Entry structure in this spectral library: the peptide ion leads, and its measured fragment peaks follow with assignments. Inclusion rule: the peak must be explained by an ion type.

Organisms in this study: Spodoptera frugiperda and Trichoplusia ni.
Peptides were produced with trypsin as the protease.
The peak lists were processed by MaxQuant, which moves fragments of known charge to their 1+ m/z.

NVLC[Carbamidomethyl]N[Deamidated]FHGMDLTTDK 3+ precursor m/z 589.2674
120.081|3(immonium F) 129.102|6(y(1)-H2O) 130.086|4(y(1)-NH3) 147.113|16(y(1)) 186.124|100(a(2)) 214.119|18(b(2)) 262.139|8(y(2)) 274.123|4(int(LC[Carbamidomethyl]))
363.187|13(y(3)) 464.236|5(y(4)) 577.318|7(y(5)) 640.289|16(y(11)++) 692.341|4(y(6)) 880.415|44(y(8)) 999.454|4(y(9)-H2O) 1017.463|44(y(9))
1164.536|22(y(10)) 1279.570|13(y(11)) 1439.593|60(y(12)) 1552.679|86(y(13))
Conf.: very strong, 98%